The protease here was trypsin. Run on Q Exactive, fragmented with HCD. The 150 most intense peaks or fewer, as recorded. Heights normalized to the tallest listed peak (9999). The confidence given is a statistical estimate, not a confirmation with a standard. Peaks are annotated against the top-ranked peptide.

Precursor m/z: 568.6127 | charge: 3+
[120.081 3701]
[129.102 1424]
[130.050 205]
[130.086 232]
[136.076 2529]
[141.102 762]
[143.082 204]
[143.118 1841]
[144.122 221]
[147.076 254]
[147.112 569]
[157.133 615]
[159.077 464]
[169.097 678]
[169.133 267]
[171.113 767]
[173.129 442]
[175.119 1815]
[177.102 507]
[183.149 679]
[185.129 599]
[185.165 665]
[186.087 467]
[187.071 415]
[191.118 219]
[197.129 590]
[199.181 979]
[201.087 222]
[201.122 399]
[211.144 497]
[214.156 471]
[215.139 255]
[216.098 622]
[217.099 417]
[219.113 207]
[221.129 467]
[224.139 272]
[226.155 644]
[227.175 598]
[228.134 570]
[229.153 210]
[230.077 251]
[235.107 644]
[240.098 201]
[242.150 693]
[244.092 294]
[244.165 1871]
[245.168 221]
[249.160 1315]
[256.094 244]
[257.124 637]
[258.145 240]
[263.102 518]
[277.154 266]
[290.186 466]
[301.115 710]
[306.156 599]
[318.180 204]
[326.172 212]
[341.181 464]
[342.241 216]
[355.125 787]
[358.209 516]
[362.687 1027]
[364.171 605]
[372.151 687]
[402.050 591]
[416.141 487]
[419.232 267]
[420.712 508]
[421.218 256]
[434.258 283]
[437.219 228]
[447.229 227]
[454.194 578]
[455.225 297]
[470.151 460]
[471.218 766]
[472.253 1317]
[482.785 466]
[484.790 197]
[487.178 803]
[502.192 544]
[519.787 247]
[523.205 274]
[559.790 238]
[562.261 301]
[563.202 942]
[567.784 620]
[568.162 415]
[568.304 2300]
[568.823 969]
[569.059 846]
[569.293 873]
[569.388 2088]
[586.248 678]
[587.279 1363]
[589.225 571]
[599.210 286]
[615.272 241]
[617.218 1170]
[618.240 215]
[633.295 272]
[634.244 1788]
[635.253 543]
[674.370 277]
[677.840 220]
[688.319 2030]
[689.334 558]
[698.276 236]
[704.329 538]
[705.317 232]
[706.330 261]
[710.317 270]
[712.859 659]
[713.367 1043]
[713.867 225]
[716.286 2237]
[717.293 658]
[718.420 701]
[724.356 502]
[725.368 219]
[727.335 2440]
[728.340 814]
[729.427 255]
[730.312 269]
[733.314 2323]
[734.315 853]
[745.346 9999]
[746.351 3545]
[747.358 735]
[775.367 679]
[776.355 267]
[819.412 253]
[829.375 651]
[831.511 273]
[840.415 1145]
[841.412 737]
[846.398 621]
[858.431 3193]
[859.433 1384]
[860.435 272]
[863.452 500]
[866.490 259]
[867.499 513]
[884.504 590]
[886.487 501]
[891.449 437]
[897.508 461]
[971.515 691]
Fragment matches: none made
Matches: no confident match
Neutral mass: 1702.816 Da